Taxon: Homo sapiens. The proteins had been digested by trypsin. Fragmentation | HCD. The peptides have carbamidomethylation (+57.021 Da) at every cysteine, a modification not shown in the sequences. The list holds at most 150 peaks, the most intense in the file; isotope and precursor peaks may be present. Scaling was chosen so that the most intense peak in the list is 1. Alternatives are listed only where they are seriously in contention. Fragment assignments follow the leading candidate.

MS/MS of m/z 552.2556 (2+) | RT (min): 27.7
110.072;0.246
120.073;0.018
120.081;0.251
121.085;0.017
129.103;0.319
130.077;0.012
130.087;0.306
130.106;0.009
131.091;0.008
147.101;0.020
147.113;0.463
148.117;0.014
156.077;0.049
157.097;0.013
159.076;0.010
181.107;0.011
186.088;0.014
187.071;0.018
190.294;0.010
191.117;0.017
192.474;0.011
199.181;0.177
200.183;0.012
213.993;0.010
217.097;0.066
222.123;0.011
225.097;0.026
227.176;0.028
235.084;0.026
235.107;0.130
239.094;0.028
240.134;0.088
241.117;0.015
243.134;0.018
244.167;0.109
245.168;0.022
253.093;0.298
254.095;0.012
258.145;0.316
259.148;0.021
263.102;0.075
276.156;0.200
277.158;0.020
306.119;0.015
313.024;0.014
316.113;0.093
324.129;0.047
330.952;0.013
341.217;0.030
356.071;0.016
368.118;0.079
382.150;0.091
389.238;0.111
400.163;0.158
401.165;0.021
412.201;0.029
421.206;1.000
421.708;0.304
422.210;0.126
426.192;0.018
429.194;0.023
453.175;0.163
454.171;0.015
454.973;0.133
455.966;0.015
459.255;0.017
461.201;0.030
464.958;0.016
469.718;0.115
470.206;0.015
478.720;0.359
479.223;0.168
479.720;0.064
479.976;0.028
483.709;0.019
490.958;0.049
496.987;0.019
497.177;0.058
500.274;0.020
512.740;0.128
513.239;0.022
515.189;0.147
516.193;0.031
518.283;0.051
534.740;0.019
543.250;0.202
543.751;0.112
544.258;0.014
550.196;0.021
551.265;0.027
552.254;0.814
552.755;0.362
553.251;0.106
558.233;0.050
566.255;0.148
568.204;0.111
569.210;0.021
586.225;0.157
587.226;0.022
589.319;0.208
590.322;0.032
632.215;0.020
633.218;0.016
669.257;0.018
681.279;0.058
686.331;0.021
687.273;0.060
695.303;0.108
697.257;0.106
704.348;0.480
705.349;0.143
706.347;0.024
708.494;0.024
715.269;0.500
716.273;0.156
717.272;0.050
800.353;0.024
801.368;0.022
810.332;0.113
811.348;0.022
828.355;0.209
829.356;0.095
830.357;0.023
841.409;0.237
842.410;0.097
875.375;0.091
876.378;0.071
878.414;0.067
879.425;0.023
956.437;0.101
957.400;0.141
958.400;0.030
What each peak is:
147.113	y1
276.156	y2
389.238	y3
518.283	y4
589.319	y5
704.348	y6
841.409	y7
421.206	y7 2+
956.437	y8
478.720	y8 2+
263.102	b2
400.163	b3
515.189	b4
586.225	b5
715.269	b6
828.355	b7
957.400	b8
129.103	y1-H2O
130.087	y1-NH3
258.145	y2-H2O
500.274	y4-H2O
686.331	y6-H2O
412.201	y7-H2O 2+
469.718	y8-H2O 2+
470.206	y8-NH3 2+
382.150	b3-H2O
497.177	b4-H2O
697.257	b6-H2O
235.107	a2
558.233	a5
687.273	a6
800.353	a7
543.250	precursor-H2O 2+
552.254	precursor 2+
159.076	int DA-CO
187.071	int DA
225.097	int DH-CO
243.134	int EI
253.093	int DH
316.113	int DAE
324.129	int HDA
368.118	int DHD
453.175	int HDAE
110.072	immonium H
120.081	immonium F
121.085	immonium F M+1
130.106	y1-H2O M+1
131.091	y1-NH3 M+1
148.117	y1 M+1
254.095	int DH M+1
259.148	y2-H2O M+1
277.158	y2 M+1
401.165	b3 M+1
421.708	y7 2+ M+1
422.210	y7 2+ M+2
479.223	y8 2+ M+1
479.720	y8 2+ M+2
516.193	b4 M+1
543.751	precursor-H2O 2+ M+1
552.755	precursor 2+ M+1
587.226	b5 M+1
590.322	y5 M+1
705.349	y6 M+1
706.347	y6 M+2
716.273	b6 M+1
717.272	b6 M+2
829.356	b7 M+1
830.357	b7 M+2
842.410	y7 M+1
958.400	b8 M+1
Best candidate: FDHDAEIEK (confidence 0.95)
Modifications: none | Calculated monoisotopic mass: 1102.4931 Da | Measured neutral mass: 1102.497 Da | Stretches of unproven order: none